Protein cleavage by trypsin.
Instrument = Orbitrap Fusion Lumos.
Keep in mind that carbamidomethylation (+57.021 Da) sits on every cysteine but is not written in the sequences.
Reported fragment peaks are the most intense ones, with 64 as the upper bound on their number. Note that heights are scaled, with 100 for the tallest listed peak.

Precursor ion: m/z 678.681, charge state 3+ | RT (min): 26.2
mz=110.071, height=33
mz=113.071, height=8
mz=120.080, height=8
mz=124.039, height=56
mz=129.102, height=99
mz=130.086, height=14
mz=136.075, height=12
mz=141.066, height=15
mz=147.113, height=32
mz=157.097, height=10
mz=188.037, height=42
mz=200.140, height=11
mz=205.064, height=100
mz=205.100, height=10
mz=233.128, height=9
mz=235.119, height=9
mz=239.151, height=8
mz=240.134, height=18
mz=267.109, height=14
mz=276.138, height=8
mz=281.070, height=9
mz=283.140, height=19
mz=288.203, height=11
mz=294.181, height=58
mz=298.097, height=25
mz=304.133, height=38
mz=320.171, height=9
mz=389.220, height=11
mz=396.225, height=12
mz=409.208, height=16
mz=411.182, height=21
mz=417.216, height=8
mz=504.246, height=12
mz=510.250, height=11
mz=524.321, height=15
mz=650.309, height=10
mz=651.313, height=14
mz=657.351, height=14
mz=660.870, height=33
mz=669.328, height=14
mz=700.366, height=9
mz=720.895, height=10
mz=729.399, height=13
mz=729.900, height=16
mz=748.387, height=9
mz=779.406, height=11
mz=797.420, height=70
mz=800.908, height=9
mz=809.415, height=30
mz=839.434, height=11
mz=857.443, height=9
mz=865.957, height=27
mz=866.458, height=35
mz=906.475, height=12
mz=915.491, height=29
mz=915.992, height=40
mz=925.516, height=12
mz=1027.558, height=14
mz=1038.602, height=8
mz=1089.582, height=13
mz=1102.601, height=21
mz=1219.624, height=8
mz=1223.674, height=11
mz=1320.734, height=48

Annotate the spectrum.
147.11 y1 | 294.18 y2 | 409.21 y3 | 700.37 y5 | 797.42 y6 | 925.52 y7 | 1038.60 y8 | 1223.67 y10 | 1320.73 y11 | 660.87 y11 2+ | 729.40 y12 2+ | 809.42 y13 2+ | 865.96 y14 2+ | 915.49 y15 2+ | 205.06 b2 | 304.13 b3 | 417.22 b4 | 129.10 y1-H2O | 130.09 y1-NH3 | 800.91 y13-NH3 2+ | 857.44 y14-NH3 2+ | 141.07 b2-CH4SO | 240.13 b3-CH4SO | 650.31 b6-CH4SO | 276.14 a3 | 389.22 a4 | 657.35 prec-CH4SO 3+ | 235.12 HP internal | 283.14 PGQ internal | 298.10 CH internal | 396.23 PGQI internal | 411.18 LCH internal | 504.25 PYKN(+0.98) internal | 510.25 VLCH internal | 524.32 PGQIK internal | 651.31 PYKN(+0.98)F internal | 110.07 H immonium | 120.08 F immonium | 136.08 Y immonium | 729.90 y12 2+ M+1 | 866.46 y14 2+ M+1 | 915.99 y15 2+ M+1

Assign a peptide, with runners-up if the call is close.
GM(+15.99)VLCHPGQIKPYKN(+0.98)FK
Probability: 99%

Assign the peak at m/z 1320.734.
The peak at m/z 1320.734 is the ion y11, which here means the last 11 residues (PGQIKPYKNFK), charge 1+.

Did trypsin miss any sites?
n = 1; after K14.